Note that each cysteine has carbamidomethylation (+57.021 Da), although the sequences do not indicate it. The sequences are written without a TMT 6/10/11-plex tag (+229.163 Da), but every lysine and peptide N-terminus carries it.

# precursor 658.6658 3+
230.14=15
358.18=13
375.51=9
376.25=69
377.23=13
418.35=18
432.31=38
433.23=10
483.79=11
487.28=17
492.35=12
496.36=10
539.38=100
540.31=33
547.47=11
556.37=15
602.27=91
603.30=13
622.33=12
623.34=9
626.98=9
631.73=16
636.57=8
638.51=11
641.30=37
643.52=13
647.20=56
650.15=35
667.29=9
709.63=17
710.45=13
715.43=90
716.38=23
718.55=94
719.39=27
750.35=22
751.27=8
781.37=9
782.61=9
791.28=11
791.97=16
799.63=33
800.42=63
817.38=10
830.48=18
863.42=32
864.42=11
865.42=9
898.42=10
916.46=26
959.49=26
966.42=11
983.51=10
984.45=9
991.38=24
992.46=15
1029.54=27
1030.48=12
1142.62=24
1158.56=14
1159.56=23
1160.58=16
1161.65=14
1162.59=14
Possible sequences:
1) NM[Oxidation]MQIQSDNQYK (tentative)
2) NMM[Oxidation]QIQSDNQYK (tentative)
Positional isomers that this scan does not fully resolve.
Source protein: Nebulin (Neb, A0A571BF58); Location: 1909-1920; Organism: Mus musculus
Assignments, assuming the first: {"y1": 376.25, "y1 M+1": 377.23, "b5²⁺": 432.31, "b6-H2O²⁺": 487.28, "y6²⁺": 492.35, "b6²⁺": 496.36, "y2": 539.38, "y2 M+1": 540.31, "y7²⁺": 556.37, "b3": 622.33, "y3": 667.29, "b10²⁺": 718.55, "b4": 750.35, "b4 M+1": 751.27, "y4": 781.37, "b11²⁺": 799.63, "b5": 863.42, "b5 M+1": 864.42, "y6-NH3": 966.42, "y6": 983.51}

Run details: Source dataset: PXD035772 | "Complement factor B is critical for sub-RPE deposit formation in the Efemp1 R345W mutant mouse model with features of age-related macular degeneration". Sample origin: Mus musculus. Proteins were digested with trypsin. Measured on Orbitrap Fusion Lumos (CID). Fragments were measured at unit resolution, so match them within 0.5 m/z.